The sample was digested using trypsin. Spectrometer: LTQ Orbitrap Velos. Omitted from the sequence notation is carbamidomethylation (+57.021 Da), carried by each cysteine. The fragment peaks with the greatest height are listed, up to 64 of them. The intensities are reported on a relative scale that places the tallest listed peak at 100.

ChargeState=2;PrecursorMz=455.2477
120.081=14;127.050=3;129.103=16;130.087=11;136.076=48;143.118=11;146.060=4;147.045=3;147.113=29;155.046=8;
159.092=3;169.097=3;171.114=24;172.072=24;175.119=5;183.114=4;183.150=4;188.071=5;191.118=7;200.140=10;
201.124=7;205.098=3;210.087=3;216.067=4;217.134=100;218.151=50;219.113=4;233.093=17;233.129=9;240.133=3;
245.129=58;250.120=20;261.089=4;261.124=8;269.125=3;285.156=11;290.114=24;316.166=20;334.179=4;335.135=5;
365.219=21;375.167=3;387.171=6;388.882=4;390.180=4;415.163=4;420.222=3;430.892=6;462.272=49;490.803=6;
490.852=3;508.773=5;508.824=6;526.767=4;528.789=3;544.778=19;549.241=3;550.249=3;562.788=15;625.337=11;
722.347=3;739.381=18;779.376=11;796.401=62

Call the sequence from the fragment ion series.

Precursor: m/z 455.2477; charge: 2+; neutral mass: 908.481 Da.

y series, read from the C-terminus, starting from water plus a proton (19.018):
y1 147.113: +128.095 = K
y2 218.151: +71.038 = A
y3 365.219: +147.068 = F
y4 462.272: +97.053 = P
y5 625.337: +163.065 = Y
y6 739.381: +114.044 = N
y7 796.401: +57.020 = G
From the end of the y ladder to the whole peptide (MH+): 113.09 = L/I

The b series goes from the N-terminus, and its starting value is a proton (1.007):
b2 171.114: +170.107 = possibly A + V, or G + L/I
b3 285.156: +114.042 = N

The sequence assigned to this spectrum is LGNYPFAK, and its computed mass is 908.476 Da. The mass differences alone cannot distinguish L from I.

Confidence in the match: 99%
Assignments:
ion	m/z
immonium F	120.081
y1-18	129.103
y1-17	130.087
immonium Y	136.076
a2	143.118
y1	147.113
b2	171.114
internal-GN	172.072
internal-FA-28	191.118
y2-18	200.140
y2-17	201.124
internal-PF-28	217.134
y2	218.151
internal-FA	219.113
internal-YP-28	233.129
internal-PF	245.129
internal-YP	261.124
b3	285.156
internal-PFA	316.166
internal-GNY	335.135
y3	365.219
internal-NYP	375.167
y4	462.272
y5	625.337
y6-17	722.347
y6	739.381
y7-17	779.376
y7	796.401